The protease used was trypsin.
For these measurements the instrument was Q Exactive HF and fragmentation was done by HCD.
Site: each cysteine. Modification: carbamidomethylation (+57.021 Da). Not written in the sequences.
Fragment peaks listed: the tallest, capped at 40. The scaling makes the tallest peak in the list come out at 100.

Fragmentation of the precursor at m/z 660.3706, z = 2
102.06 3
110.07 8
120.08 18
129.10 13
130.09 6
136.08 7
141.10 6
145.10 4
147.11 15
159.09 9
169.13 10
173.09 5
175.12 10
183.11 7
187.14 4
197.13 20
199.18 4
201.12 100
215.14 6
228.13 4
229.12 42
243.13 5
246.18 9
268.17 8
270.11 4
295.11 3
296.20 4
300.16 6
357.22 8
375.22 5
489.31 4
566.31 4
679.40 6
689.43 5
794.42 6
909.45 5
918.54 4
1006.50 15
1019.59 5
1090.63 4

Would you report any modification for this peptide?
No, there is none to report.

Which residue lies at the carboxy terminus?
Arginine, i.e. R.

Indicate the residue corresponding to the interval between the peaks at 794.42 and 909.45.
The separation is 115.03, consistent with aspartate (D) at residue mass 115.03.

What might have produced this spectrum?
LTVPDDLLMFR, very likely, 90%

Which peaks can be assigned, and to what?
- immonium F, 120.08
- y1+, 175.12
- a2+, 187.14
- b2-H2O+, 197.13
- b2+, 215.14
- b3-H2O+, 296.20
- y4+, 566.31
- y5+, 679.40
- y6+, 794.42
- y7+, 909.45
- y8+, 1006.50

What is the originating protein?
Mannose-6-phosphate isomerase (MPI, A0ABI8A0S1), residues 406 to 416.

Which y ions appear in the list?
y1, y4, y5, y6, y7 and y8.

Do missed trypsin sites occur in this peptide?
No.